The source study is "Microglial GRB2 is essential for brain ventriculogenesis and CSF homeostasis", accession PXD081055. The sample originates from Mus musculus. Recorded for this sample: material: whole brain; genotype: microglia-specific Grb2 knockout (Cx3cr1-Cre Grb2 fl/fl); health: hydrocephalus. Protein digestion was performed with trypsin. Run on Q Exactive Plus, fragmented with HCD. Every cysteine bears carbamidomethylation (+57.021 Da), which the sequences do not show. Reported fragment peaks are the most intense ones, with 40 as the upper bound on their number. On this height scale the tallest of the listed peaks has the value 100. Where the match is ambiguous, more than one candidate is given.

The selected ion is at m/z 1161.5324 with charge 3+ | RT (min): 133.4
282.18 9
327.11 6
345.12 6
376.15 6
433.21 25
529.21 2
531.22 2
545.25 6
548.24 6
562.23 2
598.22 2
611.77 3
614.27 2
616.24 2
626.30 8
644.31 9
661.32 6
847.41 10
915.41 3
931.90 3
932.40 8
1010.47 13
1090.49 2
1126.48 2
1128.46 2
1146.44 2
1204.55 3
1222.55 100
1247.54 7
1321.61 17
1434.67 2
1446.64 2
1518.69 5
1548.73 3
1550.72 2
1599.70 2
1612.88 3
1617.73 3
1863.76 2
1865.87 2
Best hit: VTVPSCPSSPCSSVTASTENLVPDYWIDGSNR (good, 90%)
Modifications: only the fixed ones | Chemical formula: C147H228N40O54S2 | Precursor error: -0.4 ppm | Intensity explained: 82% | Cleavages seen: 11 of 31 | Protein match: Calcium/calmodulin-dependent protein kinase type IV (Camk4, P08414) | Taxon: Mus musculus | Observed mass: 3481.575 Da | Order taken from the database: V1-C6, P7-S9, P10-A16, S17-E19, N20-L21, P23-D24, G29-R32
Ions assigned: y4 at 433.21, y5 at 548.24, y6 at 661.32, y7 at 847.41, y8 at 1010.47, y10 at 1222.55, y10++ at 611.77, y11 at 1321.61, y13 at 1548.73, y16 at 1865.87, b6 at 644.31, b9 at 915.41, b16 at 1617.73, y5-NH3 at 531.22, y10-H2O at 1204.55, b3-H2O at 282.18, b6-H2O at 626.30, b16-H2O at 1599.70, internal PSC-H2O at 327.11, internal PSC at 345.12, internal PDY at 376.15, internal PSCPS at 529.21, internal PDYW at 562.23, internal PSCPSS at 616.24